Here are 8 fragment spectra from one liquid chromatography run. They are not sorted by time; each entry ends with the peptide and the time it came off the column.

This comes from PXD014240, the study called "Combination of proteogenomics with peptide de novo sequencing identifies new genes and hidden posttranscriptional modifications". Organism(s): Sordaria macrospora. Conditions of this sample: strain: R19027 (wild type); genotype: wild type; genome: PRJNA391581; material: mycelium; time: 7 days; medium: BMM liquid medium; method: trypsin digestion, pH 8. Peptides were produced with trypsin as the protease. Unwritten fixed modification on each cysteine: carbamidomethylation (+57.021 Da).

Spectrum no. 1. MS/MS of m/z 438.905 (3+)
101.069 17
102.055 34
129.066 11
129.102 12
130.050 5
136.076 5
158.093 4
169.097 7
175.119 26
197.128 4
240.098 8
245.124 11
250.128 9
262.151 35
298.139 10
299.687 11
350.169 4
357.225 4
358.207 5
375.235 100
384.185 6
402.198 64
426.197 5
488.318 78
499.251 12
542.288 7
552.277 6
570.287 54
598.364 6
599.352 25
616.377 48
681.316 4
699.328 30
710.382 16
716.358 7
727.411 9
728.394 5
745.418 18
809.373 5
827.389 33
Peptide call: KSGEPAEQILSR
Est. probability: 0.99
Peak annotations: 375.235 is y3+, 488.318 is y4+, 402.198 is b4+, 570.287 is b6+, 616.377 is y5+, 262.151 is y2+, 102.055 is imm. E, 827.389 is b8+, 699.328 is b7+, 175.119 is y1+, 599.352 is y5-NH3+, 745.418 is y6+, 499.251 is b5+, 299.687 is y5-H2O++, 245.124 is y2-NH3+, 298.139 is internal-EPA, 250.128 is b5++, 727.411 is y6-H2O+, 169.097 is internal-PA, 552.277 is b6-H2O+, 384.185 is b4-H2O+, 598.364 is y5-H2O+, 426.197 is internal-PAEQ, 358.207 is y3-NH3+, 728.394 is y6-NH3+, 809.373 is b8-H2O+, 681.316 is b7-H2O+, 350.169 is b7++, 357.225 is y3-H2O+, 158.093 is y1-NH3+
Recorded at 18.7 min

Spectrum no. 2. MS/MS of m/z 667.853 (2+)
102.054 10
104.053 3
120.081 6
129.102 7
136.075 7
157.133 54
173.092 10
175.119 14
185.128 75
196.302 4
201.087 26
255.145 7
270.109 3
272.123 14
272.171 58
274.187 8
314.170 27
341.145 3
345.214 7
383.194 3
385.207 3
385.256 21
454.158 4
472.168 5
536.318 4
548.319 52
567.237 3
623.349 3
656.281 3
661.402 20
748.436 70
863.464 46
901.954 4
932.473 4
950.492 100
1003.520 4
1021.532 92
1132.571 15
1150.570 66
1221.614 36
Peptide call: IAEASN(+0.98)SIYIPR
Est. probability: 0.99
Peak annotations: 950.492 is y8+, 1021.532 is y9+, 185.128 is b2+, 748.436 is y6+, 1150.570 is y10+, 272.171 is y2+, 157.133 is a2+, 548.319 is y4+, 863.464 is y7+, 1221.614 is y11+, 314.170 is b3+, 201.087 is internal-AE, 385.256 is y3+, 661.402 is y5+, 1132.571 is y10-H2O+, 272.123 is internal-AEA, 175.119 is y1+, 173.092 is internal-AE-CO, 102.054 is imm. E, 136.075 is imm. Y, 255.145 is y2-NH3+, 1003.520 is y9-H2O+, 385.207 is b4+
Recorded at 46.4 min

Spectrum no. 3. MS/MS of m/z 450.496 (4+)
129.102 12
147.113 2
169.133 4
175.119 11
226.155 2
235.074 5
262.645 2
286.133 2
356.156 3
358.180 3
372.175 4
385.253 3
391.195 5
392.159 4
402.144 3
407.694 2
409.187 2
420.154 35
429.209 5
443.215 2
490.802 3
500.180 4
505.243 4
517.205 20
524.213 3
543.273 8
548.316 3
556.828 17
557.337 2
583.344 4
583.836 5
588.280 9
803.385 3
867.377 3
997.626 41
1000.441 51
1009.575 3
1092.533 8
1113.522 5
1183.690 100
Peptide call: M(+15.99)SANPVAN(+0.98)GGTIRKPLR
Est. probability: 0.98
Peak annotations: 1183.690 is y11+, 997.626 is y9+, 420.154 is b4+, 517.205 is b5+, 556.828 is y10++, 175.119 is y1+, 235.074 is b2+, 583.836 is y11-NH3++, 500.180 is b5-NH3+, 583.344 is y11-H2O++, 392.159 is a4+, 356.156 is b4-CH4SO+, 490.802 is y9-NH3++, 548.316 is y10-NH3++, 385.253 is y3+, 402.144 is b4-H2O+, 226.155 is internal-KP
Recorded at 20.4 min

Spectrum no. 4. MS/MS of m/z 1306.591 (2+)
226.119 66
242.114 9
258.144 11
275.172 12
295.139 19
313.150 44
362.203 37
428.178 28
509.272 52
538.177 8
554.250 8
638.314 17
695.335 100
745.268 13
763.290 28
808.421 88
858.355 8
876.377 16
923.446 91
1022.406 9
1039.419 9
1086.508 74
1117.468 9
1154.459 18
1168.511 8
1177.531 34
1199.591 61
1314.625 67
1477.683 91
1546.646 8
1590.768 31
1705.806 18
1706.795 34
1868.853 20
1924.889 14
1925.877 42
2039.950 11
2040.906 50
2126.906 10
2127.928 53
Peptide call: ATSPQSN(+0.98)GYDIYDLYDLGEFSQK
Est. probability: 0.99
Peak annotations: 695.335 is y6+, 923.446 is y8+, 1477.683 is y12+, 808.421 is y7+, 1086.508 is y9+, 1314.625 is y11+, 226.119 is internal-PQ, 1199.591 is y10+, 2127.928 is y18+, 509.272 is y4+, 2040.906 is y17+, 313.150 is internal-SPQ, 1925.877 is y16+, 362.203 is y3+, 1706.795 is y14+ 13C, 1590.768 is y13+, 428.178 is internal-PQSN(+0.98), 1868.853 is y15+, 295.139 is internal-SPQ-H2O, 1705.806 is y14+, 638.314 is y5+, 275.172 is y2+, 258.144 is y2-NH3+, 242.114 is b3-H2O+, 1022.406 is b10+, 1168.511 is y20-NH3++
Recorded at 87.7 min

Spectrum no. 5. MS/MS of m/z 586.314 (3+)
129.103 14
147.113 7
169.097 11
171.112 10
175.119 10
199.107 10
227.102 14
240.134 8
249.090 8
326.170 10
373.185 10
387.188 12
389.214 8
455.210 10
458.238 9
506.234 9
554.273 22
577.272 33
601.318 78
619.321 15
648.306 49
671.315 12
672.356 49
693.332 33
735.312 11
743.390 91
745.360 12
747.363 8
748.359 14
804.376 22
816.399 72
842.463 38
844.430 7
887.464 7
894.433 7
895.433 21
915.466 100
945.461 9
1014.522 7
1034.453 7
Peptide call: APAEHAAPAVVAAPVEEK
Est. probability: 0.99
Peak annotations: 915.466 is b10+, 743.390 is y7+, 601.318 is y5+, 816.399 is b9+, 648.306 is b7+, 672.356 is y6+, 842.463 is y8+, 577.272 is b6+, 129.103 is y1-H2O+, 387.188 is y3-H2O+, 745.360 is b8+, 169.097 is b2+, 373.185 is b8++, 326.170 is internal-PVE, 171.112 is internal-AV, 455.210 is internal-PVEE, 506.234 is b5+, 458.238 is b10++, 240.134 is b3+, 147.113 is y1+
Recorded at 29.6 min

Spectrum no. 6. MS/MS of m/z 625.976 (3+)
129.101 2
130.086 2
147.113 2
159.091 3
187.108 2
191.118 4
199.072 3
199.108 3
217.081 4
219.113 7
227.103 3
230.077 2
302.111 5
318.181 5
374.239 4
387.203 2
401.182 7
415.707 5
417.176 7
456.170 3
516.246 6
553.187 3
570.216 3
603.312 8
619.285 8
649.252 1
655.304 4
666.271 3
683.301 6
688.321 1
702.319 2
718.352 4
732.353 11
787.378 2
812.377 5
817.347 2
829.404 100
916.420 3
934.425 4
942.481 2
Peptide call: FAVWDVSEIPENDNLK
Est. probability: 0.99
Peak annotations: 829.404 is y7+, 732.353 is y6+, 603.312 is y5+, 619.285 is b5+, 401.182 is internal-VWD, 219.113 is b2+, 683.301 is internal-PENDNL, 318.181 is b3+, 812.377 is y7-NH3+, 302.111 is internal-WD, 374.239 is y3+, 718.352 is b6+, 191.118 is a2+, 217.081 is internal-SE, 934.425 is b8+, 199.108 is internal-PE-CO, 456.170 is internal-PEND, 916.420 is b8-H2O+, 199.072 is internal-SE-H2O, 227.103 is internal-PE, 159.091 is imm. W, 570.216 is internal-PENDN, 942.481 is y8+, 147.113 is y1+, 129.101 is y1-H2O+, 787.378 is b7-H2O+, 230.077 is internal-ND, 187.108 is internal-VS, 130.086 is y1-NH3+
Recorded at 74.7 min

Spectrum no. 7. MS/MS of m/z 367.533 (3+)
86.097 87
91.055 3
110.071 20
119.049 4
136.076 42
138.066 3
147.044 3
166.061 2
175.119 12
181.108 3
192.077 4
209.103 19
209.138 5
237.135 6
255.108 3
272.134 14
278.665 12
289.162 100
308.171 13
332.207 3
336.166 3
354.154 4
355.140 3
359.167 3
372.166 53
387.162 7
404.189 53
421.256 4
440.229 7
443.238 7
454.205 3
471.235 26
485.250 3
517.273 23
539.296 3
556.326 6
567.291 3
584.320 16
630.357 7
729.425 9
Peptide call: YAHVLLN(+0.98)NR
Est. probability: 0.99
Peak annotations: 289.162 is y2+, 86.097 is imm. L/I, 372.166 is b3+, 404.189 is y3+, 136.076 is imm. Y, 471.235 is b4+, 517.273 is y4+, 110.071 is imm. H, 209.103 is internal-AH, 584.320 is b5+, 272.134 is y2-NH3+, 308.171 is internal-AHV, 175.119 is y1+, 729.425 is y6+, 630.357 is y5+, 443.238 is a4+, 387.162 is y3-NH3+, 237.135 is internal-HV, 556.326 is a5+, 209.138 is internal-HV-CO, 354.154 is b3-H2O+, 421.256 is internal-AHVL, 181.108 is internal-AH-CO
Recorded at 20.8 min

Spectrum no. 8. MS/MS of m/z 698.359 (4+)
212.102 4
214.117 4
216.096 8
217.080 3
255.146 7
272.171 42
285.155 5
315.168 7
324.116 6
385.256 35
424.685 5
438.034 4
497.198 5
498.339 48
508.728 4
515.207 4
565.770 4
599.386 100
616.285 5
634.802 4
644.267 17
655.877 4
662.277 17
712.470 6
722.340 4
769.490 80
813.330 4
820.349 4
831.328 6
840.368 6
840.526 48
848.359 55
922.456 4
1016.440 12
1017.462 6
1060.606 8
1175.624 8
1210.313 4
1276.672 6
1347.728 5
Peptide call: NPESSFWPAITNVATN(+0.98)GYAGLTIIPR
Est. probability: 0.98
Peak annotations: 599.386 is y5+, 769.490 is y7+, 848.359 is b7+, 498.339 is y4+, 840.526 is y8+, 272.171 is y2+, 385.256 is y3+, 662.277 is b6+, 644.267 is b6-H2O+, 1016.440 is b9+, 216.096 is internal-TN, 1175.624 is y11+, 1060.606 is y10+, 315.168 is internal-TNV, 255.146 is y2-NH3+, 1276.672 is y12+, 712.470 is y6+, 324.116 is b3-NH3+, 831.328 is b7-NH3+, 1347.728 is y13+, 497.198 is b5-H2O+, 285.155 is internal-NVA, 212.102 is b2+, 214.117 is internal-NV, 515.207 is b5+, 217.080 is internal-ES
Recorded at 105.6 min